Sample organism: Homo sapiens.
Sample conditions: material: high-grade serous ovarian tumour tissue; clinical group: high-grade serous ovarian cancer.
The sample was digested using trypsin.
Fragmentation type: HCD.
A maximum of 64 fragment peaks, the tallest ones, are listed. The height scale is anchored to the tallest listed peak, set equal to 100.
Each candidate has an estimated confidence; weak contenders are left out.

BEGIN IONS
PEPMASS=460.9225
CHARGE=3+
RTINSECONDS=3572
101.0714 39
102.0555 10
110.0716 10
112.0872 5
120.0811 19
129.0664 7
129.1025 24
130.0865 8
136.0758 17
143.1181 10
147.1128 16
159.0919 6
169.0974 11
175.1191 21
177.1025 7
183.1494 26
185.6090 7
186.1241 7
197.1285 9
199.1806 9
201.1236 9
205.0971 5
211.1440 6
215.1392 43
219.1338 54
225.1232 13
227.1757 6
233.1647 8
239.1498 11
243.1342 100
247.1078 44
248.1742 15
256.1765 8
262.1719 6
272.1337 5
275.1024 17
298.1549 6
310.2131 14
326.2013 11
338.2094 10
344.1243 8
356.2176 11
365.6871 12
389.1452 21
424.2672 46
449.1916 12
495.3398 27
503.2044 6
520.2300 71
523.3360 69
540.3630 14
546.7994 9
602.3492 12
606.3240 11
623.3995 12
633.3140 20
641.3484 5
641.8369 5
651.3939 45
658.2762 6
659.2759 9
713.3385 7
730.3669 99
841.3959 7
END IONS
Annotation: y1 +R (175.12) | y3 +C(+57.02)N (449.19) | y4 +A (520.23) | y5 +I (633.31) | y6 +P (730.37) | y6^2 (365.69) | y11^2 (641.35) | b2 +VR (256.18) | b4 +PA (424.27) | b5 +V (523.34) | b5^2 (262.17) | b6 +Q (651.39) | b6^2 (326.20) | b10^2 (546.80) | y2-NH3 (272.13) | y4-NH3 (503.20) | y6-NH3 (713.34) | y7-NH3 (841.40) | b2-NH3 (239.15) | b2-NH3^2 (120.08) | a5 (495.34) | a6 (623.40) | internal-PA (169.10) | internal-PI-CO (183.15) | internal-PI (211.14) | Q immonium (101.07) | R-NH3 immonium (112.09)
Match: VRPAVQPIAC(+57.02)NR (confidence 99%)
Elemental formula: C58H101N21O16S | Precursor mass error: +0.1 ppm | Protein: ADAMTS-like protein 1 (ADAMTSL1, Q8N6G6) | Protein positions: 1531-1542 | Measured neutral mass: 1379.746 Da | Residues the ladder does not order: P3-A4